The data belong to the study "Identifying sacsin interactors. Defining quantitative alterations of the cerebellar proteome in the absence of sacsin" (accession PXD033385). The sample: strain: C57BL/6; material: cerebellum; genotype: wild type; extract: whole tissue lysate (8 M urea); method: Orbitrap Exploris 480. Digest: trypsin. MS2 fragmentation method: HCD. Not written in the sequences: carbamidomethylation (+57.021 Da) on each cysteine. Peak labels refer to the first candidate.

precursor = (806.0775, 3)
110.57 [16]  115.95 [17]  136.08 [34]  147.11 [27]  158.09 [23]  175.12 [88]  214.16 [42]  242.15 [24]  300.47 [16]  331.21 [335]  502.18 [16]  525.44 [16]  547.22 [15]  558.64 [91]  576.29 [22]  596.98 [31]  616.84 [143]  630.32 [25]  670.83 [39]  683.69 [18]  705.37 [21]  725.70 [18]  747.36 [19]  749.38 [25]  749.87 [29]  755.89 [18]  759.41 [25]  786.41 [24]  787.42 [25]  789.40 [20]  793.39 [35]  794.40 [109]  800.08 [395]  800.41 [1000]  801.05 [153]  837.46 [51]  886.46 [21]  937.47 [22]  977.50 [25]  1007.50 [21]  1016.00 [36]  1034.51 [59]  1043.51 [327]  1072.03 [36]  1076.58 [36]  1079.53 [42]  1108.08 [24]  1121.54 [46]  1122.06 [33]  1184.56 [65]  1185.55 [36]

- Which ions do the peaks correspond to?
  136.08 = Y immonium | 158.09 = y1-NH3 | 175.12 = y1 | 214.16 = a2 | 242.15 = b2 | 331.21 = y3 | 502.18 = internal-QEED | 616.84 = y11^2 | 630.32 = y6 | 670.83 = b11^2 | 725.70 = y19^3 | 747.36 = b13-NH3^2 | 755.89 = b13^2 | 759.41 = y14^2 | 793.39 = y7 | 800.08 = precursor-H2O^3 | 800.41 = precursor-NH3^3 | 837.46 = y15^2 | 886.46 = y16-NH3^2 | 937.47 = b16^2 | 977.50 = y9 | 1034.51 = b18-H2O^2 | 1043.51 = b18^2 | 1072.03 = b19^2 | 1076.58 = y10 | 1079.53 = y19-NH3^2 | 1121.54 = b20^2 | 1184.56 = b10

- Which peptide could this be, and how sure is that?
  QLQEEDRGIDRVAIYSPDGVR (confidence 99%)